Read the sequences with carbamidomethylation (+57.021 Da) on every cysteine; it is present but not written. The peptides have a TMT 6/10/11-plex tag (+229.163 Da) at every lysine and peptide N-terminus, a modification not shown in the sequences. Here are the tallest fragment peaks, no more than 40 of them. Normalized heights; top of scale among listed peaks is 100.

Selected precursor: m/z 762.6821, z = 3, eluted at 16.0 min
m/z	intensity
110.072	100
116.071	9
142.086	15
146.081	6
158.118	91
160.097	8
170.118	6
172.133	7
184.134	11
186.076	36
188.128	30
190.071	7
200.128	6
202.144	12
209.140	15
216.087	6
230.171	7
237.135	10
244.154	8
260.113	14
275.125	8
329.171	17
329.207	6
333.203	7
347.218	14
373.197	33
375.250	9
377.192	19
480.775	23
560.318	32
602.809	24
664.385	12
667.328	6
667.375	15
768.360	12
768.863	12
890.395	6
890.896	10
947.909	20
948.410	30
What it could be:
#1 KEEDEDESDEDDHHV [possible, 50%]
Explained peaks: 110.07 is immonium H | 230.17 is whole tag | 237.14 is y2-H2O | 480.78 is b4 2+ | 602.81 is b6 2+ | 667.33 is b7 2+ | 768.36 is b9 2+ | 768.86 is b9 2+ M+1 | 890.40 is b11 2+ | 890.90 is b11 2+ M+1 | 947.91 is b12 2+ | 948.41 is b12 2+ M+1

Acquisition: Species sampled: Mus musculus. Recorded for this sample: strain: C57BL/6 background; material: tibialis anterior muscle; health: mixed: healthy and Duchenne muscular dystrophy models; multiplexed genotypes: wild type, mdx, mdx52 (3 mice each); fraction: IEF fraction 25. The peptides come from proteins digested with trypsin. Instrument used: Q Exactive. Fragmentation used: HCD.